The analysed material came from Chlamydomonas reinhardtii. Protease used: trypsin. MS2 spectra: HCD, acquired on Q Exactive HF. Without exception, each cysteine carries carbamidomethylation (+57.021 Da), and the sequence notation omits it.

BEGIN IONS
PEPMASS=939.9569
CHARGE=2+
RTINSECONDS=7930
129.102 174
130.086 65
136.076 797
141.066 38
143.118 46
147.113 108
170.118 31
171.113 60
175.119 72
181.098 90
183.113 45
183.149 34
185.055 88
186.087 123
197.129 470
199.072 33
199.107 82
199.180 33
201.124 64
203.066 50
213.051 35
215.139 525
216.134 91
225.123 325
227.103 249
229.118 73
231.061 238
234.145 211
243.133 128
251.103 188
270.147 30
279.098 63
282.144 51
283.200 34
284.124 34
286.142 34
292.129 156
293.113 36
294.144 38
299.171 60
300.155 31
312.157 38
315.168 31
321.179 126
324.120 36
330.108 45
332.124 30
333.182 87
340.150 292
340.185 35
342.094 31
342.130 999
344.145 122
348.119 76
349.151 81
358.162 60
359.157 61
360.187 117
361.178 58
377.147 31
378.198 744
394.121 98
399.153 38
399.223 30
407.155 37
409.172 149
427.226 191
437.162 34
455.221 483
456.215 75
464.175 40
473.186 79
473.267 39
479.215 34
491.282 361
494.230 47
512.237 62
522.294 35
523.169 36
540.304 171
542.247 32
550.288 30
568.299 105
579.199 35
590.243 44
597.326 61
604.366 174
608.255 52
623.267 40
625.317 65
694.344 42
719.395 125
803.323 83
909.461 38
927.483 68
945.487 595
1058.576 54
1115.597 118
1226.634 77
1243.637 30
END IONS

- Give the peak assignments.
  m/z 147.113: y1 +K
m/z 234.145: y2 +S
m/z 321.179: y3 +S
m/z 378.198: y4 +G
m/z 491.282: y5 +I
m/z 604.366: y6 +L
m/z 719.395: y7 +D
m/z 945.487: y9 +PE
m/z 1058.576: y10 +L
m/z 1115.597: y11 +G
m/z 243.133: b2 +EL
m/z 358.162: b3 +D
m/z 473.186: b4 +D
m/z 129.102: y1-H2O
m/z 130.086: y1-NH3
m/z 216.134: y2-H2O
m/z 360.187: y4-H2O
m/z 473.267: y5-H2O
m/z 927.483: y9-H2O
m/z 1226.634: y12-NH3
m/z 225.123: b2-H2O
m/z 340.150: b3-H2O
m/z 803.323: b7-H2O
m/z 215.139: a2
m/z 143.118: int(GL-CO)
m/z 171.113: int(GL)
m/z 186.087: int(QG)
m/z 199.107: int(PE-CO)
m/z 201.124: int(LD-CO)
m/z 203.066: int(DD-CO)
m/z 227.103: int(PE)
m/z 229.118: int(LD)
m/z 231.061: int(DD)
m/z 251.103: int(DY-CO)
m/z 279.098: int(DY)
m/z 292.129: int(YQ)
m/z 299.171: int(QGL)
m/z 324.120: int(PED-H2O)
m/z 340.185: int(LPE)
m/z 342.130: int(PED)
m/z 344.145: int(LDD)
m/z 349.151: int(YQG)
m/z 394.121: int(DDY)
m/z 399.223: int(DLIG)
m/z 407.155: int(DYQ)
m/z 464.175: int(DYQG)
m/z 568.299: int(PEDLI)
m/z 625.317: int(PEDLIG)
m/z 136.076: immonium Y

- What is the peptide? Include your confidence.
  ELDDYQGLPEDLIGSSK (99%)

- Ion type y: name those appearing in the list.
  y1, y2, y3, y4, y5, y6, y7, y9, y10 and y11.

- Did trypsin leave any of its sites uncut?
  No missed cleavages.

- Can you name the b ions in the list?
  b2, b3 and b4.

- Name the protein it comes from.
  Dynein beta chain, flagellar outer arm (ODA4, Q39565), residues 3877 to 3893 (shared; other genes: 1).